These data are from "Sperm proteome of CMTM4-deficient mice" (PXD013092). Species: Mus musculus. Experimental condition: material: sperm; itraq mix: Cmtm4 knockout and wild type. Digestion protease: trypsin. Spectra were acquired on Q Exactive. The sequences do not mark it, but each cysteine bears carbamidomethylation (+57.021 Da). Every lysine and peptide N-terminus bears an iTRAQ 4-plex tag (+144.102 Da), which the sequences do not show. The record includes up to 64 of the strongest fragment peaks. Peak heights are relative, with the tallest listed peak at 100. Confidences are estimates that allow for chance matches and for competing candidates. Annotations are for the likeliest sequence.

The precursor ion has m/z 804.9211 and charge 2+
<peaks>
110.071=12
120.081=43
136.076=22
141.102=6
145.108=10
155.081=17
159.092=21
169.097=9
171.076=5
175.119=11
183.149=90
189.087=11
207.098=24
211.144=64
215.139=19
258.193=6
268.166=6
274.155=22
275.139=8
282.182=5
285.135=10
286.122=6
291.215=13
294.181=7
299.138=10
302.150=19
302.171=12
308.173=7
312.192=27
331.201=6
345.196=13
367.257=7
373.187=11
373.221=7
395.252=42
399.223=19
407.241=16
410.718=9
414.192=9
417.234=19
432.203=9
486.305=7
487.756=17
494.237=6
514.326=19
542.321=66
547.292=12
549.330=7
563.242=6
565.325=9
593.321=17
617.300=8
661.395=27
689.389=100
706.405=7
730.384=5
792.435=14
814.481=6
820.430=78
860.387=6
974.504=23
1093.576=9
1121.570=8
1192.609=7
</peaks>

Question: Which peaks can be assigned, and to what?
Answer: 689.39: b4; 183.15: int. PL-CO; 820.43: b5; 542.32: b3; 211.14: int. PL; 120.08: Imm-F; 395.25: b2; 661.40: a4; 312.19: int. PLT; 207.10: y2; 974.50: b7; 514.33: a3; 417.23: y4; 215.14: int. LT; 399.22: y4-H2O; 302.15: int. PGF; 155.08: int. PG; 487.76: b7(2+); 792.44: a5; 110.07: Imm-H; 302.17: y3-H2O; 373.19: int. PGFA; 189.09: y2-H2O; 145.11: intact tag; 285.14: int. HF; 432.20: int. HFF; 169.10: int. AP; 1093.58: a8; 1121.57: b8; 294.18: int. PLT-H2O; 1192.61: b9; 367.26: a2; 563.24: int. HFFM; 258.19: b1; 141.10: int. AP-CO; 286.12: int. MPG; 282.18: int. APL

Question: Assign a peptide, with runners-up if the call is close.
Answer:
* LHFFMPGFAPLTS [very strong]